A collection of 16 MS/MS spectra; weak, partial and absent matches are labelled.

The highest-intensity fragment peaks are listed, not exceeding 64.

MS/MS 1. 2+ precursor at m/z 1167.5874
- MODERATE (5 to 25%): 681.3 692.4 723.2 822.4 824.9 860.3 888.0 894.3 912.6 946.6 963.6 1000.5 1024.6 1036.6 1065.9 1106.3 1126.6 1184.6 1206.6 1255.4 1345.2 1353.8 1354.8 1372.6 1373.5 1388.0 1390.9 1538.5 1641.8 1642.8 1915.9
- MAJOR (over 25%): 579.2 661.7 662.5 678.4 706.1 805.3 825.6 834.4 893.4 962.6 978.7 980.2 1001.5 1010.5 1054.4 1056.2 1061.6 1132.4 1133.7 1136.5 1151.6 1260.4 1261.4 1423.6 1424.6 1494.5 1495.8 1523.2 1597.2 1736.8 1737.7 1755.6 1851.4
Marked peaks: no assignments
Sequence: unassigned

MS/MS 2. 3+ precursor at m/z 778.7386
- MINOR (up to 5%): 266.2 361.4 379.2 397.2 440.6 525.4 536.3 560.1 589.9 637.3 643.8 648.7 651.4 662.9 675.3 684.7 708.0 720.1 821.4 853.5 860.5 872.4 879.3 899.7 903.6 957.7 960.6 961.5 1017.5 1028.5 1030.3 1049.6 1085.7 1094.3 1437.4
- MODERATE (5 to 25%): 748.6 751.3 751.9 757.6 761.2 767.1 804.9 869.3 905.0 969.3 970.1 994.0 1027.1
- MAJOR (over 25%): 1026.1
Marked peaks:
m/z 536.3: y4
m/z 1049.6: y9
m/z 748.6: y13(2+)
m/z 804.9: y14(2+) +L
m/z 869.3: y15(2+) +E
m/z 905.0: y16(2+) +A
m/z 969.3: y17(2+) +E
m/z 1026.1: y18(2+) +L
m/z 684.7: y18(3+)
m/z 397.2: b3 +[+42.0106]-LKL
m/z 860.5: y15-H2O(2+)
m/z 960.6: y17-H2O(2+)
m/z 266.2: b2-H2O
m/z 821.4: b7-H2O
Sequence: [+42.0106]-LKLEAELGNM[+15.9949]QGLVEDFKNK (prob. 0.85)

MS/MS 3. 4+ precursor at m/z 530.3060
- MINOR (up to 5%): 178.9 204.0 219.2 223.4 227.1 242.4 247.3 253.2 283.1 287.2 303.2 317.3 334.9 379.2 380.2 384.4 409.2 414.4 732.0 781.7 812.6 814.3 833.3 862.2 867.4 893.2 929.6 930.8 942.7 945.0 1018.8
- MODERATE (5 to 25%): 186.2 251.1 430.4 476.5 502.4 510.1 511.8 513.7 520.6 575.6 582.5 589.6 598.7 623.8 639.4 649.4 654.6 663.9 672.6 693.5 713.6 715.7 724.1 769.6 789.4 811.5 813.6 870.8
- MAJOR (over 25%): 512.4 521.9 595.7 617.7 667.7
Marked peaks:
m/z 317.3: y3 +LGK
m/z 430.4: y4 +L
m/z 672.6: y6 +NK
m/z 870.8: y15(2+)
m/z 623.8: y16(3+) +Q
m/z 251.1: b2 +HL
m/z 379.2: b3 +Q
m/z 595.7: b10(2+)
m/z 667.7: b11(2+) +E[+14.0157]
m/z 724.1: b12(2+) +L
m/z 639.4: b16(3+)
m/z 186.2: y2-H2O
m/z 654.6: y6-H2O
m/z 520.6: y9-H2O(2+)
m/z 929.6: b8-NH3
Sequence: HLQLAIRNDEE[+14.0157]LNKLLGK (prob. 0.65); HLQLAIRNDE[+14.0157]ELNKLLGK (prob. 0.10); HLQLAIRND[+14.0157]EELNKLLGK (prob. 0.05)

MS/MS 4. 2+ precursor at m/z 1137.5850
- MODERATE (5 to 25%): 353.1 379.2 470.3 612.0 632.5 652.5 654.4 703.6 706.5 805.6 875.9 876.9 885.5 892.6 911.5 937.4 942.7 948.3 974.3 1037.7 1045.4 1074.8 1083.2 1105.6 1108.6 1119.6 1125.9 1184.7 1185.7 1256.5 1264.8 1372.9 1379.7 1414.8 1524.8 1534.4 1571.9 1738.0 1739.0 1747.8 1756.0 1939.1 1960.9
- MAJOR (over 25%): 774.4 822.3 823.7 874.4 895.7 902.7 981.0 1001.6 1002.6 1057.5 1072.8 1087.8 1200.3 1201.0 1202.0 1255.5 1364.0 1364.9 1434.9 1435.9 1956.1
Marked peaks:
m/z 632.5: y6
m/z 703.6: y7 +A
m/z 774.4: y8 +A
m/z 902.7: y9 +Q
m/z 1001.6: y10 +V
m/z 1072.8: y11 +A
m/z 1201.0: y13 +GA
m/z 1364.0: y14 +Y
m/z 1434.9: y15 +A
m/z 1747.8: y18 +E[+14.0157]AV
m/z 1037.7: y21(2+) +NPD
m/z 911.5: b9
m/z 1074.8: b10 +Y
m/z 1372.9: b14
m/z 1571.9: b16 +QA
m/z 1756.0: b18 +AI
m/z 1956.1: b20 +LS
m/z 885.5: y9-NH3
m/z 652.5: b6-H2O
m/z 823.7: b8-NH3
m/z 1057.5: b10-NH3
m/z 1184.7: b12-H2O
m/z 1738.0: b18-H2O
m/z 1939.1: b20-NH3
m/z 1002.6: y10 M+1
m/z 1202.0: y13 M+1
Sequence: SINPDE[+14.0157]AVAYGAAVQAAILSGDK (prob. 0.80)

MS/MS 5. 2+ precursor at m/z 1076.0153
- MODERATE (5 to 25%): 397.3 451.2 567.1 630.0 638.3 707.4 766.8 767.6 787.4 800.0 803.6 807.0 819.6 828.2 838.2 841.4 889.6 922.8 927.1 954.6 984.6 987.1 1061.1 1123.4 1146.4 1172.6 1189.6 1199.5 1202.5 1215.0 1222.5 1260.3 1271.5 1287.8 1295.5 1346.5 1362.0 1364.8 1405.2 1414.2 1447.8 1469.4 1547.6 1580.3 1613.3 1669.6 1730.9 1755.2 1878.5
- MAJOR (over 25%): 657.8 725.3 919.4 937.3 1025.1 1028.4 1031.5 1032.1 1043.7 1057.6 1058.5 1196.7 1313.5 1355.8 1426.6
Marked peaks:
m/z 638.3: y5
m/z 838.2: y7 +LS
m/z 937.3: y8 +V
m/z 1123.4: y10 +SV
m/z 1028.4: b9
m/z 1313.5: b12 +SVV
m/z 919.4: y8-H2O
m/z 707.4: b6-H2O
m/z 1295.5: b12-H2O
m/z 725.3: b6 or y6
m/z 1426.6: y13 or b13
Sequence: [+26.0157]-ELQSQISDTSVVLSM[+15.9949]DNSR (prob. 0.40)

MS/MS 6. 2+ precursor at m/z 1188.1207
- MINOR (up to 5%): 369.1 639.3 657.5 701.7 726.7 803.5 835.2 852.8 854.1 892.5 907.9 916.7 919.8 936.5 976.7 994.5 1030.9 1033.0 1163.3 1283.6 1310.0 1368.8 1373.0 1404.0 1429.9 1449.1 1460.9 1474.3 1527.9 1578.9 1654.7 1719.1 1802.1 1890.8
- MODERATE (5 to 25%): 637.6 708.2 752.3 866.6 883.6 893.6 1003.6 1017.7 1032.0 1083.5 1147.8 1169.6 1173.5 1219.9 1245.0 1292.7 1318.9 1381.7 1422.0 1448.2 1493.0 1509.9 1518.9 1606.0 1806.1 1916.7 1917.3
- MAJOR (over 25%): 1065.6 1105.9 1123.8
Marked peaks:
m/z 866.6: y7
m/z 994.5: y8 +Q
m/z 1065.6: y9 +A
m/z 1292.7: y11 +VK
m/z 1606.0: y14 +IAE
m/z 803.5: y14(2+)
m/z 1719.1: y15 +I
m/z 1806.1: y16 +S
m/z 1017.7: y18(2+) +LD
m/z 657.5: b6
m/z 883.6: b8 +II
m/z 1083.5: b10 +AE
m/z 1381.7: b13 +VKA
m/z 1509.9: b14 +Q
m/z 1802.1: b16 +YE
m/z 976.7: y8-H2O
m/z 1404.0: y12-H2O
m/z 639.3: b6-H2O
m/z 936.5: b9-H2O
m/z 1493.0: y13 or b14-NH3
Sequence: [+26.0157]-SLDLDSIIAEVKAQYEDIAQK (prob. 0.85)

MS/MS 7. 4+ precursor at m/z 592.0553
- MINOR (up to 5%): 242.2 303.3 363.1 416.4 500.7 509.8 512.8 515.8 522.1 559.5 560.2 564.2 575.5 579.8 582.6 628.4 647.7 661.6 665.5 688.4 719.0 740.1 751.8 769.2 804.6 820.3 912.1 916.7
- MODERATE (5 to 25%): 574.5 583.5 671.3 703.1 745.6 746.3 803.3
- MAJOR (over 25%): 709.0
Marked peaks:
m/z 416.4: y3 +LQR
m/z 559.5: y4 +E[+14.0157]
m/z 688.4: y5 +E
m/z 803.3: y6 +D
m/z 709.0: y17(3+)
m/z 751.8: y18(3+) +Q
m/z 242.2: b2 +LQ
m/z 745.6: y18-H2O(3+)
m/z 671.3: y16(3+) or y5-NH3
m/z 703.1: y17-H2O(3+) or y17-NH3(3+)
Sequence: LQLEETDHQKNLLDEE[+14.0157]LQR (prob. 0.70); LQLEETDHQKNLLDE[+14.0157]ELQR (prob. 0.15)

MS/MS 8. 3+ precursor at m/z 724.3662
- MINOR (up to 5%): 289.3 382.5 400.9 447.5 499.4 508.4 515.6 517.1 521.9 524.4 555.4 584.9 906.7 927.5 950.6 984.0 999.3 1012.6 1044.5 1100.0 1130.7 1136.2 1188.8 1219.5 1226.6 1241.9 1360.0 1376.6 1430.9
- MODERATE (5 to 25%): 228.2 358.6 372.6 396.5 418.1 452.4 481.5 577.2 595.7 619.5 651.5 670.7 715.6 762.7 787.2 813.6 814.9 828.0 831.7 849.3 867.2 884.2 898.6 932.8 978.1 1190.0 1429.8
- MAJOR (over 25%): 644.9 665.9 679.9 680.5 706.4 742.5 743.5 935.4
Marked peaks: no assignments
Sequence: not identified

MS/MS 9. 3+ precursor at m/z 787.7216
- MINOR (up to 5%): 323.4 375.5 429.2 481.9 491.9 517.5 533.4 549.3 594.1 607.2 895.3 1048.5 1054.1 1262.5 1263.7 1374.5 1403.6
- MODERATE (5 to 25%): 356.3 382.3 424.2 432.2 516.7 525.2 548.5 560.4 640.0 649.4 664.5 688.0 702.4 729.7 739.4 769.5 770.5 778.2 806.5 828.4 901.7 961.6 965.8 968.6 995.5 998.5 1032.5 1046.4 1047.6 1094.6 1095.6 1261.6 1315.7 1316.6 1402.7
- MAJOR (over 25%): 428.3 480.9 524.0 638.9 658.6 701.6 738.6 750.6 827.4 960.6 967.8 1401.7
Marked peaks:
m/z 432.2: y4
m/z 560.4: y5 +Q
m/z 1046.4: y9
m/z 524.0: y9(2+)
m/z 1401.7: y12 +PEE
m/z 701.6: y12(2+)
m/z 806.5: y14(2+) +PL
m/z 967.8: y17(2+) +PPQ
m/z 428.3: b4
m/z 750.6: b7 +PPQ
m/z 424.2: b8(2+) +P
m/z 960.6: b9 +L
m/z 480.9: b9(2+)
m/z 594.1: b11(2+) +PE
m/z 1315.7: b12 +E
m/z 658.6: b12(2+)
m/z 901.7: b16(2+)
m/z 965.8: b17(2+) +Q
m/z 649.4: b12-H2O(2+)
m/z 429.2: b4 M+1
m/z 961.6: b9 M+1
m/z 1047.6: y9 M+1
m/z 1402.7: y12 M+1
Sequence: RVGDPPQPLPEEPM[+15.9949]E[+14.0157]VQGAER (prob. 0.75)

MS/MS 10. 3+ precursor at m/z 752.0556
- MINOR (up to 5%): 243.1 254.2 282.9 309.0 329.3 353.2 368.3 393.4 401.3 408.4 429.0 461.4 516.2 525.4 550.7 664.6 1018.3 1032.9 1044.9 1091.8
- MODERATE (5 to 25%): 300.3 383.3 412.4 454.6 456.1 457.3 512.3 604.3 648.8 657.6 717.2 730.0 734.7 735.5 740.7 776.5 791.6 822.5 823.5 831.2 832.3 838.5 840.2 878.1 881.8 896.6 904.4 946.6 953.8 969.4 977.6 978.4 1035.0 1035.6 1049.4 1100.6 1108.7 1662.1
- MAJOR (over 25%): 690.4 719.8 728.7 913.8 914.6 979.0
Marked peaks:
m/z 735.5: y6
m/z 368.3: y6(2+)
m/z 1108.7: y9 +TEE[+14.0157]
m/z 719.8: y12(2+) +ESL
m/z 840.2: y14(2+) +QI
m/z 913.8: y15(2+) +M[+15.9949]
m/z 978.4: y16(2+) +E
m/z 1035.0: y17(2+) +L
m/z 690.4: y17(3+)
m/z 728.7: y18(3+) +D
m/z 300.3: b3 +ADL
m/z 946.6: b8
m/z 831.2: y14-H2O(2+)
m/z 401.3: a4
Sequence: ADLEM[+15.9949]QIESLTEE[+14.0157]LAYLKK (prob. 0.60); ADLEM[+15.9949]QIESLTE[+14.0157]ELAYLKK (prob. 0.25)

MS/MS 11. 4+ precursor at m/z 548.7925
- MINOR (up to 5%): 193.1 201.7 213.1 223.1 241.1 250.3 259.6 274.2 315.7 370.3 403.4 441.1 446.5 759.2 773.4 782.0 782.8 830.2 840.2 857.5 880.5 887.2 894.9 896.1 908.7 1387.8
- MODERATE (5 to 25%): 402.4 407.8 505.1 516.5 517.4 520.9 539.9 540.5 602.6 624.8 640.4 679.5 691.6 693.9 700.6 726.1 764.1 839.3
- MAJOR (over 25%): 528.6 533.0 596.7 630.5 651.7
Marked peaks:
m/z 274.2: y2 +VR
m/z 402.4: y3 +K
m/z 201.7: y3(2+)
m/z 517.4: y4 +D
m/z 880.5: y7 +SYL
m/z 533.0: y9(2+) +LA
m/z 407.8: y10(3+) +R
m/z 839.3: y14(2+)
m/z 651.7: y16(3+) +M[+15.9949]Q
m/z 241.1: b2 +[+26.0157]-LT
m/z 516.5: b4 +M[+15.9949]Q
m/z 857.5: b7 +NLN
m/z 700.6: b12(2+)
m/z 370.3: b3-H2O
m/z 691.6: b12-H2O(2+)
m/z 213.1: a2
m/z 602.6: y15(3+) or y10-NH3(2+)
m/z 630.5: y5 or b5
m/z 679.5: y17-H2O(3+) or y17-NH3(3+)
m/z 403.4: y3 M+1
Sequence: [+26.0157]-LTM[+15.9949]QNLNDRLASYLDKVR (prob. 0.90)

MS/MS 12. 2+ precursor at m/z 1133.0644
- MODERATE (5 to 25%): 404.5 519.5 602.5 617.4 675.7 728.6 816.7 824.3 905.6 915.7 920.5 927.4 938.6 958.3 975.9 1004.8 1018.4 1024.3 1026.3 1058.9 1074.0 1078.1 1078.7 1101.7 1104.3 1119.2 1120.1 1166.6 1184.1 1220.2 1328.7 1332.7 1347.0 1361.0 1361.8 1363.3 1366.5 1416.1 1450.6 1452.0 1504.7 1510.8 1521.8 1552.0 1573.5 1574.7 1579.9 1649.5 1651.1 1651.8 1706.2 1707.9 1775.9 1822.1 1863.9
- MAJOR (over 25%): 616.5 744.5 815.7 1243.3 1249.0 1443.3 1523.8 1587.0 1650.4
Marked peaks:
m/z 404.5: y3 +QTR
m/z 519.5: y4 +D
m/z 616.5: y5 +P
m/z 744.5: y6 +Q
m/z 815.7: y7 +A
m/z 1361.0: y12
m/z 1574.7: y14 +DV
m/z 938.6: y17(2+) +AMV
m/z 905.6: b8
m/z 1521.8: b14
m/z 617.4: y5 M+1
m/z 816.7: y7 M+1
Sequence: M[+31.9898]LIAMVDVIFADVAQPDQTR (prob. 0.30); MLIAM[+31.9898]VDVIFADVAQPDQTR (prob. 0.05)

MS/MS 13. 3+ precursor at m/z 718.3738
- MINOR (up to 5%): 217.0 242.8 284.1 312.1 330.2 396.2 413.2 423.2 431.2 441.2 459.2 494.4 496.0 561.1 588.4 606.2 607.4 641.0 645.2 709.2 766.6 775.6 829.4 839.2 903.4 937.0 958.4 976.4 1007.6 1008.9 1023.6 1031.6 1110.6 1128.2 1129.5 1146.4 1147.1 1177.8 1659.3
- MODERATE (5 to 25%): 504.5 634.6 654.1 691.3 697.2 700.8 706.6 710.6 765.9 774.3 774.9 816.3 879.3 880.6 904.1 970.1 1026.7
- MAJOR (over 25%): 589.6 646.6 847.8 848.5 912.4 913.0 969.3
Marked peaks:
m/z 423.2: y3 +YLK
m/z 879.3: y7
m/z 1007.6: y8 +K
m/z 504.5: y8(2+)
m/z 589.6: y10(2+) +GL
m/z 654.1: y11(2+) +E
m/z 710.6: y12(2+) +I
m/z 774.9: y13(2+) +Q
m/z 847.8: y14(2+) +M[+15.9949]
m/z 912.4: y15(2+) +E
m/z 969.3: y16(2+) +L
m/z 646.6: y16(3+)
m/z 1026.7: y17(2+) +D
m/z 217.0: b2 +TD
m/z 330.2: b3 +L
m/z 459.2: b4 +E
m/z 606.2: b5 +M[+15.9949]
m/z 976.4: b8 +QIE
m/z 1146.4: b10 +GL
m/z 903.4: y15-H2O(2+)
m/z 312.1: b3-H2O
m/z 441.2: b4-H2O
m/z 829.4: b7-H2O
m/z 958.4: b8-H2O
m/z 1129.5: b10-NH3
Sequence: TDLEM[+15.9949]QIEGLKE[+14.0157]ELAYLK (prob. 0.60); TDLEM[+15.9949]QIEGLKEE[+14.0157]LAYLK (prob. 0.25)

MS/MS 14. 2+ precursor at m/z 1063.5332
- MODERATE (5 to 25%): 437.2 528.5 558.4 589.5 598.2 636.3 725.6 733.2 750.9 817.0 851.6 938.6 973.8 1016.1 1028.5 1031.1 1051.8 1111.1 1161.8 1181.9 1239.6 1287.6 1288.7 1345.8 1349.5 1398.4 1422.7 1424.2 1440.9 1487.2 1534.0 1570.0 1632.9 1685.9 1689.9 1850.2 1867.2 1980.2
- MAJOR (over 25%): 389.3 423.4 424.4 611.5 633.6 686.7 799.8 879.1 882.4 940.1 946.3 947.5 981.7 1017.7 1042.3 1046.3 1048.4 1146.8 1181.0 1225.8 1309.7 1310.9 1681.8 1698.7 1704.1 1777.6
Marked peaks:
m/z 423.4: y3 +YLK
m/z 1181.0: y10
m/z 1309.7: y11 +E
m/z 1422.7: y12 +I
m/z 946.3: b8
m/z 1146.8: b10 +SL
m/z 1632.9: b14
m/z 1704.1: b15 +A
m/z 1980.2: b17 +YL
m/z 589.5: y5-H2O
m/z 1534.0: y13-NH3
m/z 558.4: b5-H2O
m/z 1685.9: b15-H2O
m/z 1181.9: y10 M+1
m/z 1310.9: y11 M+1
Sequence: ADLEM[+15.9949]QIESLTEE[+14.0157]LAYLK (prob. 0.65); ADLEM[+15.9949]QIESLTE[+14.0157]ELAYLK (prob. 0.20)

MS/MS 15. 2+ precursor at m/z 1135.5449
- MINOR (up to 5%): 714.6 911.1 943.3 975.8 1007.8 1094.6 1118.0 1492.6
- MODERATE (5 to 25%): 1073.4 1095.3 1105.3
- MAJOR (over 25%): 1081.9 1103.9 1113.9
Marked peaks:
m/z 943.3: y16(2+)
m/z 1007.8: y17(2+) +E
m/z 1492.6: b13
Sequence: [+26.0157]-TEELNREVAGHTEQLQM[+15.9949]SR (prob. 0.35)

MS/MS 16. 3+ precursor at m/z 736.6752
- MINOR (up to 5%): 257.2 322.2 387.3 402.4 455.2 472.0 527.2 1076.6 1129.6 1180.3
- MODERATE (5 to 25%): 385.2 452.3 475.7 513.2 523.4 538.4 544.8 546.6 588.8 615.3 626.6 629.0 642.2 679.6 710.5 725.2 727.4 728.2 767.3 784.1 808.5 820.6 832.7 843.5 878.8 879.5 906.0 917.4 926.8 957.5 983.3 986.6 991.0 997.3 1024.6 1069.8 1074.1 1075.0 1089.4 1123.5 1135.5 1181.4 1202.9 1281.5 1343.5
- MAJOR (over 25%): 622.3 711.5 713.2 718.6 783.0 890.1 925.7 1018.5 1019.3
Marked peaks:
m/z 452.3: y4
m/z 523.4: y5 +A
m/z 622.3: y6 +V
m/z 808.5: y8 +DA
m/z 711.5: y13(2+)
m/z 783.0: y14(2+) +E[+14.0157]
m/z 832.7: y15(2+) +V
m/z 890.1: y16(2+) +D
m/z 925.7: y17(2+) +A
m/z 1018.5: y19(2+) +GE
m/z 679.6: y19(3+)
m/z 713.2: y20(3+) +T
m/z 843.5: b16(2+)
m/z 878.8: b17(2+) +A
m/z 629.0: y12-H2O(2+)
m/z 527.2: b6-H2O
Sequence: ATGEADVE[+14.0157]FVTHEDAVAAM[+15.9949]SK (prob. 0.50); ATGEADVEFVTHE[+14.0157]DAVAAM[+15.9949]SK (prob. 0.35)

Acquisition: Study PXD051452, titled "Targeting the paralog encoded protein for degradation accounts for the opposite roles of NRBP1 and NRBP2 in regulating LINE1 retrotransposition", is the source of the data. Biological source: Homo sapiens. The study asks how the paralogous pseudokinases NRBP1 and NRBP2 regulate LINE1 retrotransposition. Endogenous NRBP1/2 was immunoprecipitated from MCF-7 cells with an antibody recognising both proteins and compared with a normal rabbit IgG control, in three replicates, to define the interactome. Digest: trypsin. Fragments were measured at unit resolution, so match them within 0.5 m/z.